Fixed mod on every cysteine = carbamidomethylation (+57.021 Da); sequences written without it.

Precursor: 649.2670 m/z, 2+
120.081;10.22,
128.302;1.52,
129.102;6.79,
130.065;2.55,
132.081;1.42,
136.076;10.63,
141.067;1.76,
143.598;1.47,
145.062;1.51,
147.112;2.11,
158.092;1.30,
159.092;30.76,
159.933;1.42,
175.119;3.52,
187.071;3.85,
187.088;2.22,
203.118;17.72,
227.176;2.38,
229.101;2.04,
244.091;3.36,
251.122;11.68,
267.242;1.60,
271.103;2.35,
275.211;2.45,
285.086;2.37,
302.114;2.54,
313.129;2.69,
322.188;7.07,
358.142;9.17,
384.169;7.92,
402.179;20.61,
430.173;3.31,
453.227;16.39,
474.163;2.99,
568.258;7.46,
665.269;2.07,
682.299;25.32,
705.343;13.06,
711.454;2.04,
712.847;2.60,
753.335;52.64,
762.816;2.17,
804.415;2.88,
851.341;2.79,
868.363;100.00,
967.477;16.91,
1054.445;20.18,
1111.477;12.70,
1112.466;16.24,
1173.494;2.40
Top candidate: AN[Deamidated]GWDANDMFR (0.98)
PTMs: deamidation on N2 | Formula: C55H76N16O19S | Calculated mass: 1296.5193 Da | Precursor mass error: +0.1 ppm | Intensity explained: 68% | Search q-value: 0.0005 | Measured neutral mass: 1296.519 Da | Stretches of unproven order: A1-N2
Matched peaks: 120.081 -> imm. F, 158.092 -> y(1)-NH3+, 159.092 -> imm. W, 175.119 -> y(1)+, 187.071 -> b(2)+, 244.091 -> b(3)+, 302.114 -> int(WD), 322.188 -> y(2)+, 402.179 -> a(4)+, 430.173 -> b(4)+, 453.227 -> y(3)+, 474.163 -> int(N[Deamidated]GWD), 568.258 -> y(4)+, 665.269 -> y(5)-NH3+, 682.299 -> y(5)+, 753.335 -> y(6)+, 851.341 -> y(7)-NH3+, 868.363 -> y(7)+, 1054.445 -> y(8)+, 1111.477 -> y(9)+

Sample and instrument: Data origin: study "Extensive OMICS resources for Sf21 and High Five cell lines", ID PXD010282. Species in the dataset: Spodoptera frugiperda and Trichoplusia ni. Recorded for this sample: strain: High Five; material: cells; extract: tryptic peptides, high pH reversed-phase prefractionated; method: MaxQuant Andromeda peak list, HCD FTMS. Enzyme: trypsin. Fragments with a clear isotope pattern were recalculated as singly charged ions.